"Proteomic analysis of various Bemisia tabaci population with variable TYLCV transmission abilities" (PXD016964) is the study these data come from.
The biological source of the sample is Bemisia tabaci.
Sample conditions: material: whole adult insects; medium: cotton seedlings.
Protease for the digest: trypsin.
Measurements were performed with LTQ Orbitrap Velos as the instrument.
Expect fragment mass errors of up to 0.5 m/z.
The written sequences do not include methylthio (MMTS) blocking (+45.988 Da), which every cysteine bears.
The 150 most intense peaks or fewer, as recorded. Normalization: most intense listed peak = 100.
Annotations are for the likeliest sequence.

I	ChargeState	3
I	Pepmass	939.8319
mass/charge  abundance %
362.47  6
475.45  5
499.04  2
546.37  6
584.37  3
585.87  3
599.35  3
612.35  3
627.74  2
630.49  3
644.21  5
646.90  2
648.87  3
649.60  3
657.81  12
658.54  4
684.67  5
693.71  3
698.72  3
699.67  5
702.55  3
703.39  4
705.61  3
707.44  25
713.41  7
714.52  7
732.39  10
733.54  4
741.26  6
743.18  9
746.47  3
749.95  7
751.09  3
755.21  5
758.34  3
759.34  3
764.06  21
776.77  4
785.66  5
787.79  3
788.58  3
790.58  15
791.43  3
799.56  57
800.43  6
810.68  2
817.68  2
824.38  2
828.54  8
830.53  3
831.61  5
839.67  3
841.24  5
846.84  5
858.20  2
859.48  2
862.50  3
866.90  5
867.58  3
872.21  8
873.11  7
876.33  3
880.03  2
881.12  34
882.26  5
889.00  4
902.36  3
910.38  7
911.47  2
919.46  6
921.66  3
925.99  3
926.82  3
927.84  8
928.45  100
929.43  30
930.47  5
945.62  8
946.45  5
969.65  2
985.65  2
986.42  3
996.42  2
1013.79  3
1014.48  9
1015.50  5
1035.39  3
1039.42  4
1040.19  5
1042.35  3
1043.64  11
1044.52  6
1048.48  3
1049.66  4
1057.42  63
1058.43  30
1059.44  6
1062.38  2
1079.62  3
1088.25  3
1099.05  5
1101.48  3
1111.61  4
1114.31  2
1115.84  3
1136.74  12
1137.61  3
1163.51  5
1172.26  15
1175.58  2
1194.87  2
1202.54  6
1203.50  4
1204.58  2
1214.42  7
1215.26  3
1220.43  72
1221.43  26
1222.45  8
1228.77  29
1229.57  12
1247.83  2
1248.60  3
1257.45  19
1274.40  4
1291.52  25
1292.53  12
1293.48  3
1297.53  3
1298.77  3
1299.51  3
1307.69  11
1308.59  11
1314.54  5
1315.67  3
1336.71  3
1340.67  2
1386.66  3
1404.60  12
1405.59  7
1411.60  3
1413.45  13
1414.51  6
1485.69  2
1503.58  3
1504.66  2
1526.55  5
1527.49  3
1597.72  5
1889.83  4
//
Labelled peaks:
928.45	y9
1220.43	y11
1057.42	y10
799.56	b15^2
881.12	b16^2
1058.43	y10 iso1
929.43	y9 iso1
1228.77	b22^2
1221.43	y11 iso1
707.44	b13^2
1291.52	y12
764.06	b14^2
1257.45	b23^2
1172.26	b21^2
790.58	b15-H2O^2
1413.45	b13
1292.53	y12 iso1
657.81	b12^2
1136.74	b20^2
1404.60	y13
1308.59	y24-NH3^2 or y24-H2O^2
1307.69	b24^2
1043.64	b19^2
732.39	y7
1014.48	b9
713.41	b7
1405.59	y13 iso1
1414.51	b13 iso1
1597.72	b15
1314.54	b12
1015.50	b9 iso1
1526.55	b14
1889.83	b17
733.54	y7 iso1
1101.48	b10
612.35	b6
1315.67	b12 iso1
1527.49	b14 iso1
Top candidate: ALADKITDWSNVVLAYEPVWAIGTGK (99%)
Explained intensity: 62%
Cleavages seen: 16 of 25
Protein match: Triosephosphate isomerase (BEMITA_LOCUS9604, A0A7S5HG25)
Position in protein: 148-173
Protein's organism: Bemisia tabaci
Neutral mass: 2816.474 Da